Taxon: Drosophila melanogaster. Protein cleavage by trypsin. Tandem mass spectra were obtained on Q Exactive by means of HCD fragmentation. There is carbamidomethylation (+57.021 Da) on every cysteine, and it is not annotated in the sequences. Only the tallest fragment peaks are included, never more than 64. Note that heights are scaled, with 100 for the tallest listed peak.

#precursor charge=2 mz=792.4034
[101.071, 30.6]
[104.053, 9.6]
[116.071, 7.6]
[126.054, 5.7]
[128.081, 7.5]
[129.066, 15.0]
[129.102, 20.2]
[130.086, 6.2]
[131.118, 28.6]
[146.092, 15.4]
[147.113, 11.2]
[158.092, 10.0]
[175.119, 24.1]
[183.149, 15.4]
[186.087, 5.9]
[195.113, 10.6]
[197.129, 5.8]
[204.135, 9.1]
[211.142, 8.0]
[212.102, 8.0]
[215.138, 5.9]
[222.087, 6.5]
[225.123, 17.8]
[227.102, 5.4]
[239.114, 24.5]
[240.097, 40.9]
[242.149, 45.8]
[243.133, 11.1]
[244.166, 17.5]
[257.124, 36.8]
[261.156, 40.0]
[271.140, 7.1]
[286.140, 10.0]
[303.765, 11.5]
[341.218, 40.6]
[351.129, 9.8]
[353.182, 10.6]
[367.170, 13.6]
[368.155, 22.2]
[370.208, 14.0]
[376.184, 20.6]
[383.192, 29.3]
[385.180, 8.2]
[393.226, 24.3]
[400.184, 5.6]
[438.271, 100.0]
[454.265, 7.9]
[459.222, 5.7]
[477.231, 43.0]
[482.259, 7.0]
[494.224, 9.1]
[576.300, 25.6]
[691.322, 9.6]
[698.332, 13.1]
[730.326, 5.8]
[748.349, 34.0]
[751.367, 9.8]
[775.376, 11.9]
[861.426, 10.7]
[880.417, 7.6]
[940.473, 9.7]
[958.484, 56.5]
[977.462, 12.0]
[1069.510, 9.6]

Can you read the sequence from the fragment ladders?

Charge 2+ and m/z 792.4034 put the neutral mass of the precursor at 1582.792 Da.

In the y series, reading runs from the C-terminus and begins at water plus a proton (19.018):
y1 147.113: +128.095 = K
y2 204.135: +57.022 = G
y3 261.156: +57.021 = G
y4 376.184: +115.028 = D
y5 477.231: +101.047 = T
y6 576.300: +99.069 = V
y7 691.322: +115.022 = D
y8 748.349: +57.027 = G
y9 861.426: +113.077 = L/I
y10 958.484: +97.058 = P
Step from the final y ion to the whole peptide (MH+): 625.32 = a gap that this step does not resolve

The b series goes from the N-terminus, and its starting value is a proton (1.007):
b2 242.149: +241.142 = a mass that would fit L/I + Q
b3 370.208: +128.059 = Q

Across the two ladders, b 370.208 to the complement of y 958.484: 256.11 = maybe Q + Q

Result: (241.142 Da)Q(256.11 Da)PLGDVTDGGK, incomplete where a mass is shown. Any L could be I.

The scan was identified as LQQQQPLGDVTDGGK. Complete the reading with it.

241.142 = LQ (calculated 241.143)
256.11 = QQ (calculated 256.117)
The peptide's calculated mass is 1582.795 Da.

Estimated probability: 99%
Peak identities: {"147.113": "y1", "204.135": "y2", "261.156": "y3", "376.184": "y4", "477.231": "y5", "576.300": "y6", "691.322": "y7", "748.349": "y8", "861.426": "y9", "958.484": "y10", "242.149": "b2", "370.208": "b3", "129.102": "y1-18", "130.086": "y1-17", "459.222": "y5-18", "730.326": "y8-18", "940.473": "y10-18", "1069.510": "y11-17", "225.123": "b2-17", "353.182": "b3-17", "286.140": "internal-LGD", "383.192": "internal-PLGD", "385.180": "internal-QQQ", "482.259": "internal-PLGDV", "101.071": "imm(Q)"}